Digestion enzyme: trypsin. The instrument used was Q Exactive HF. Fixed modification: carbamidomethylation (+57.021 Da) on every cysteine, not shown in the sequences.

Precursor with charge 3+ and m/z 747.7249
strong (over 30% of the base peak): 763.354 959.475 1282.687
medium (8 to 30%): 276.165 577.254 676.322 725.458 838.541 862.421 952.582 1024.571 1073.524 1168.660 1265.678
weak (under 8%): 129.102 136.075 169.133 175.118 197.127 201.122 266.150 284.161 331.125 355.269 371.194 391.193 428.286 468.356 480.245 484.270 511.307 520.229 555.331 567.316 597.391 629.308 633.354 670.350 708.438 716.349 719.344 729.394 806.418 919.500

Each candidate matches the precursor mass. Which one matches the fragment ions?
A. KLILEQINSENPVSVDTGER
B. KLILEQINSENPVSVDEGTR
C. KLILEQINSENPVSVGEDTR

KLILEQINSENPVSVGEDTR (C). Count of matched b and y ions: 16 for A, 17 for B and 19 for C.

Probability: 0.99
Peaks accounted for: 169.133 is b3-H2O^2, 175.118 is y1, 197.127 is PV internal, 266.150 is PVS-H2O internal, 276.165 is y2, 284.161 is PVS internal, 331.125 is NSE internal, 355.269 is b3, 391.193 is y3, 468.356 is b4, 480.245 is y9^2, 511.307 is b9-H2O^2, 520.229 is y4, 577.254 is y5, 597.391 is b5, 676.322 is y6, 708.438 is b6-NH3, 725.458 is b6, 763.354 is y7, 838.541 is b7, 862.421 is y8, 952.582 is b8, 959.475 is y9, 1073.524 is y10, 1168.660 is b10, 1265.678 is b11-NH3, 1282.687 is b11